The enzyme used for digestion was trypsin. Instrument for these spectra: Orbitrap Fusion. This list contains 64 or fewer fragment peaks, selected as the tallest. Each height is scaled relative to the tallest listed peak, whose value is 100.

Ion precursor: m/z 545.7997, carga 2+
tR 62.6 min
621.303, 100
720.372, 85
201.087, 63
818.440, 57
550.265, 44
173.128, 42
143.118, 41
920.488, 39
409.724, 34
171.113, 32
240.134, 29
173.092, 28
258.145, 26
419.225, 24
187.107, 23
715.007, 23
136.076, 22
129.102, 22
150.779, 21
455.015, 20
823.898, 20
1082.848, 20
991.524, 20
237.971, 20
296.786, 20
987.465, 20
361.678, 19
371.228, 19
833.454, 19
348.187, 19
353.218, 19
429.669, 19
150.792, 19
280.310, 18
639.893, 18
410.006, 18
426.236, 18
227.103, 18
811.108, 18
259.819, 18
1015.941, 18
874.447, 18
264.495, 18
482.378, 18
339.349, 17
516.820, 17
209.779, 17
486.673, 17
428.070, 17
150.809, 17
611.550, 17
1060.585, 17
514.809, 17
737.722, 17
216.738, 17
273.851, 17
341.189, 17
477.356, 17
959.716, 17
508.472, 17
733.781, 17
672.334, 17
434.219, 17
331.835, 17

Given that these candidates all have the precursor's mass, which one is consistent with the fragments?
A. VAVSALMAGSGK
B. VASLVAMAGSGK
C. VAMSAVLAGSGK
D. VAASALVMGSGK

Answer: B

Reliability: 99%
Peak labels: 348.187 (y4), 419.225 (y5), 550.265 (y6), 621.303 (y7), 720.372 (y8), 833.454 (y9), 920.488 (y10), 991.524 (y11), 171.113 (b2), 258.145 (b3), 371.228 (b4), 129.102 (y1-H2O), 187.107 (y2-NH3), 240.134 (b3-H2O), 353.218 (b4-H2O), 143.118 (a2)